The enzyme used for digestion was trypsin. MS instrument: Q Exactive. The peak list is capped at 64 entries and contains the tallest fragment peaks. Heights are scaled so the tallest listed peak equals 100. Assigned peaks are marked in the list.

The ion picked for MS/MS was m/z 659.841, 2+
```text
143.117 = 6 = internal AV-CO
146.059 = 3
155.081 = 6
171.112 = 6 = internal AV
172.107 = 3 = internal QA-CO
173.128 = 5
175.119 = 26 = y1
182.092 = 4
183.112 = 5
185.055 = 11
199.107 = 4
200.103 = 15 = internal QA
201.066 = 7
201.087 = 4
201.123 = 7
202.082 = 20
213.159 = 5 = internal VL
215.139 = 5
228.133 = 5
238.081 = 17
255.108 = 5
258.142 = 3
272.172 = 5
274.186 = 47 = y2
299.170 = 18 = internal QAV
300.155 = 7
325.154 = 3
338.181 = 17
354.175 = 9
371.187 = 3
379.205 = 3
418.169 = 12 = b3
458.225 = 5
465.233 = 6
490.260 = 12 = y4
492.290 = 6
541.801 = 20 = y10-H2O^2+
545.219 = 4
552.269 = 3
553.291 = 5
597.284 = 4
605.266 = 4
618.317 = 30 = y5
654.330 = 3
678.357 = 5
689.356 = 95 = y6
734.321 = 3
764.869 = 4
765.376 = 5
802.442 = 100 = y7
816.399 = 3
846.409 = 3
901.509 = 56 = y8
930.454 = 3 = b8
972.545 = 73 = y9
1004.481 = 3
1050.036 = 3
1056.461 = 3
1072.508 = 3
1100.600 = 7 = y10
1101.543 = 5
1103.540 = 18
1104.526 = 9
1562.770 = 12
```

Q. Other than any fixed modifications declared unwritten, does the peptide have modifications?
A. Reportable modification: yes; dioxidation on W1.

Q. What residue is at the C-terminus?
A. That is arginine (R).

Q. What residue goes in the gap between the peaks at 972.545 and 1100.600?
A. The peaks are 128.055 apart, matching glutamine (Q) with residue mass 128.059.

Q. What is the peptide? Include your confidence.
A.
1. W[Dioxidation]QAVLAQTDVR	0.90

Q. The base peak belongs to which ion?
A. m/z 802.442 is labelled y7, which refers to the last 7 residues (LAQTDVR), charge 1+.

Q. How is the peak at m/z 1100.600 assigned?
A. You are looking at y10 at m/z 1100.600, which corresponds to the last 10 residues (QAVLAQTDVR), charge 1+.

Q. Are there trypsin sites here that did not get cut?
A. Missed sites: 0.

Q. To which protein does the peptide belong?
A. Plectin (PLEC, Q15149), residues 1325 to 1335.